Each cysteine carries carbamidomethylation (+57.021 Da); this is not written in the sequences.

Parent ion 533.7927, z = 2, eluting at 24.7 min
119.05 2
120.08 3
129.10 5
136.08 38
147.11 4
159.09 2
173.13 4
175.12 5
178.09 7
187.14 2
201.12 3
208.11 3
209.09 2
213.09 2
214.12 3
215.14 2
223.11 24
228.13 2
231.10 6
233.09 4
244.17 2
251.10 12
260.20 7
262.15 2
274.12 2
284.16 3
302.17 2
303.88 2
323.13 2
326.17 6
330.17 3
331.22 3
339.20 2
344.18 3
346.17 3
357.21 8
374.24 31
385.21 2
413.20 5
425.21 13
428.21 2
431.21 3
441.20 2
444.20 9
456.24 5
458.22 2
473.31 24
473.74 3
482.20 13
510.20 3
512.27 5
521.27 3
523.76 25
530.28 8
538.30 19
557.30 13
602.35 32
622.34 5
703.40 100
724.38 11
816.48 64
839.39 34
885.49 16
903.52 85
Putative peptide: YSLTEVNLK, probability 99%
Precursor error: +0.2 ppm; Share of listed intensity explained: 68%; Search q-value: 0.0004; Neutral mass: 1065.571 Da; Residues the ladder does not order: none
Ion assignments: 147.11 -> y1 | 260.20 -> y2 | 374.24 -> y3 | 473.31 -> y4 | 602.35 -> y5 | 703.40 -> y6 | 816.48 -> y7 | 903.52 -> y8 | 251.10 -> b2 | 129.10 -> y1-18 | 357.21 -> y3-17 | 233.09 -> b2-18 | 346.17 -> b3-18 | 223.11 -> a2 | 173.13 -> int(SL-28) | 187.14 -> int(LT-28) | 201.12 -> int(SL) | 213.09 -> int(TE-18) | 214.12 -> int(VN) | 215.14 -> int(LT) | 228.13 -> int(NL) | 231.10 -> int(TE) | 284.16 -> int(SLT-18) | 302.17 -> int(SLT) | 326.17 -> int(LTE-18) | 330.17 -> int(TEV) | 344.18 -> int(LTE) | 431.21 -> int(SLTE) | 456.24 -> int(EVNL) | 136.08 -> Imm-Y

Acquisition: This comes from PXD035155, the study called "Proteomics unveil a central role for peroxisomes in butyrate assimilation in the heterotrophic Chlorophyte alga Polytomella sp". Sample species: Polytomella sp. SAG 198.80. Conditions of this sample: strain: SAG 198.80; material: cells; medium: HAP medium with acetate (1 gC/L); time: exponential growth phase. Enzymatic digestion was performed using trypsin. Data acquired on Q Exactive HF.